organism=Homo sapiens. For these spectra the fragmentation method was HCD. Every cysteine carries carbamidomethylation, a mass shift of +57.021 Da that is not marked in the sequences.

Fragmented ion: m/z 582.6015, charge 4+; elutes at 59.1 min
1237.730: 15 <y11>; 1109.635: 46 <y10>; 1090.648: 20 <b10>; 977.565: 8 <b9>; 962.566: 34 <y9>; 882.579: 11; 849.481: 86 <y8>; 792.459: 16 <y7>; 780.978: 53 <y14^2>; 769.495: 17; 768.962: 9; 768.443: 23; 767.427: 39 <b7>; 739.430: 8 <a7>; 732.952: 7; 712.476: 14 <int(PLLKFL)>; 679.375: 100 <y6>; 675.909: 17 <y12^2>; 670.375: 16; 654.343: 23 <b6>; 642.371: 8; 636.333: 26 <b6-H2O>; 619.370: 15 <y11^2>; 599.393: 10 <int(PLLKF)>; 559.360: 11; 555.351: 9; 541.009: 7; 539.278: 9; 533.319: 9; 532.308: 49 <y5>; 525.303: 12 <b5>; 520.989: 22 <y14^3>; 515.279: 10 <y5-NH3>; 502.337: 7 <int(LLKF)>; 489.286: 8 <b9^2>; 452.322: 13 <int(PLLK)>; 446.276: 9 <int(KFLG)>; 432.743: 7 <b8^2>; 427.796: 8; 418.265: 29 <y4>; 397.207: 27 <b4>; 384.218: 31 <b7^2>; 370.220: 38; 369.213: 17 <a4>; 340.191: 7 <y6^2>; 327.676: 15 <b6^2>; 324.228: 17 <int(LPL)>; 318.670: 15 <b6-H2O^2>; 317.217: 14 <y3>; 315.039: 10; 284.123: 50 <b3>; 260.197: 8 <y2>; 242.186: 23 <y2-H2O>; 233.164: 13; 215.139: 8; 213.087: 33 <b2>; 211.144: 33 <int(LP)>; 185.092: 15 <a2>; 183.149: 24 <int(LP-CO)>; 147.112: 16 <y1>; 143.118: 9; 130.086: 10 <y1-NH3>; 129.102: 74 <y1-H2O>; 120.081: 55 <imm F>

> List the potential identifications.
PDALKELPLLKFLGIFNTGLK, 0.99

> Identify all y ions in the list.
y1, y2, y3, y4, y5, y6, y7, y8, y9, y10, y11, y12 and y14.

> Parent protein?
Thyrotropin receptor (TSHR, P16473), residues 119 to 139.